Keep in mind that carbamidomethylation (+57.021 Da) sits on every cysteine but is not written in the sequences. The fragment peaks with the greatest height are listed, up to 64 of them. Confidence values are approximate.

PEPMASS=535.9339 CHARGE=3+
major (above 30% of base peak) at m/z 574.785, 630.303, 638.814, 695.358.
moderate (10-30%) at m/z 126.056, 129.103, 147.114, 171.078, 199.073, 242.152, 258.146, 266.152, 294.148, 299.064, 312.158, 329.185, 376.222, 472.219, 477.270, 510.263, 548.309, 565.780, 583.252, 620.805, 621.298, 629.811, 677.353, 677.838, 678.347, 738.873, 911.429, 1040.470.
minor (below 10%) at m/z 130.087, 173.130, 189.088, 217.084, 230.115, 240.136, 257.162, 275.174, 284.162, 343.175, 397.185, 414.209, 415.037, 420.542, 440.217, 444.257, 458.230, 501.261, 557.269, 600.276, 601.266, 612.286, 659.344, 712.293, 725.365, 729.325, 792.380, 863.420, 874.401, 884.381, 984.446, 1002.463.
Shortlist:
  ESLQERADEATTQK, 99%
Mods: none
Molecular formula: C64H108N20O28
Explained intensity: 75%
Protein's organism: Homo sapiens
Neutral mass: 1604.780 Da
Peak assignments:
| m/z | ion |
|---|---|
| 129.103 | y1-H2O+ |
| 130.087 | y1-NH3+ |
| 147.114 | y1+ |
| 189.088 | a2+ |
| 199.073 | b2-H2O+ |
| 217.084 | b2+ |
| 230.115 | int(TQ) |
| 242.152 | int(LQ) |
| 257.162 | y2-H2O+ |
| 258.146 | y2-NH3+ |
| 275.174 | y2+ |
| 312.158 | b3-H2O+ |
| 329.185 | int(SLQ) |
| 343.175 | int(RAD) |
| 376.222 | y3+ |
| 414.209 | int(QER) |
| 440.217 | b4-H2O+ |
| 458.230 | b4+ |
| 472.219 | int(ERAD) |
| 477.270 | y4+ |
| 501.261 | y9-H2O++ |
| 510.263 | y9++ |
| 548.309 | y5+ |
| 565.780 | y10-H2O++ |
| 574.785 | y10++ |
| 629.811 | y11-H2O++ |
| 630.303 | y11-NH3++ |
| 638.814 | y11++ |
| 659.344 | y6-H2O+ |
| 677.353 | y6+ |
| 695.358 | y12++ |
| 725.365 | b6-H2O+ |
| 738.873 | y13++ |
| 792.380 | y7+ |
| 863.420 | y8+ |
| 911.429 | b8-H2O+ |
| 1040.470 | b9-H2O+ |

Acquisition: The sample under study is from Homo sapiens. Ion dissociation was performed by HCD.